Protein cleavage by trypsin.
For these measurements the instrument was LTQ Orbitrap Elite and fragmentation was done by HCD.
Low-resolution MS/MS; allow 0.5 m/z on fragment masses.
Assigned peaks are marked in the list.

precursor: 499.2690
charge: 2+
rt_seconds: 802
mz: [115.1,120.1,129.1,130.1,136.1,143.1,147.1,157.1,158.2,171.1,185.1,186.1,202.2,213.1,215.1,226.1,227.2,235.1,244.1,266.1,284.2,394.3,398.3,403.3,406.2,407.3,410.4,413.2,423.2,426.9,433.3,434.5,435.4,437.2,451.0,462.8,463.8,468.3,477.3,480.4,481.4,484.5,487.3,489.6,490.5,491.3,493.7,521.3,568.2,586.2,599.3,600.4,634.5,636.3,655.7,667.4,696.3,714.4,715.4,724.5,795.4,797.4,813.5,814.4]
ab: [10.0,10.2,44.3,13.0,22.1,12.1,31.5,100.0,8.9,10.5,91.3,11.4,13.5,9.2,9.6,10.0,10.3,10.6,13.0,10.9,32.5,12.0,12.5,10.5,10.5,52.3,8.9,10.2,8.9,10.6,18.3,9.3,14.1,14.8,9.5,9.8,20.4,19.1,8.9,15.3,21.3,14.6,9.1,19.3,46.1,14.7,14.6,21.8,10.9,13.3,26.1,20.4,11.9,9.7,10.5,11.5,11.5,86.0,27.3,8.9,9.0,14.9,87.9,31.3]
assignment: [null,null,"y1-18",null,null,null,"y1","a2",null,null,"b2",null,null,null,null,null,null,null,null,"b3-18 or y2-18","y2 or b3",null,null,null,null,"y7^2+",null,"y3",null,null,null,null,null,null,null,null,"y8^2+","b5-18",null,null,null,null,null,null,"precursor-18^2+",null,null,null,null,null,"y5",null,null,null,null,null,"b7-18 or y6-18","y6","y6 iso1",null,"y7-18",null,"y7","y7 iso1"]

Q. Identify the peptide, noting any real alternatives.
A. ALVDSVEHK, very high, 99%

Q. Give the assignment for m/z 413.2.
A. m/z 413.2 represents y3, namely the last 3 residues (EHK), charge 1+.

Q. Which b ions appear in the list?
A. b2.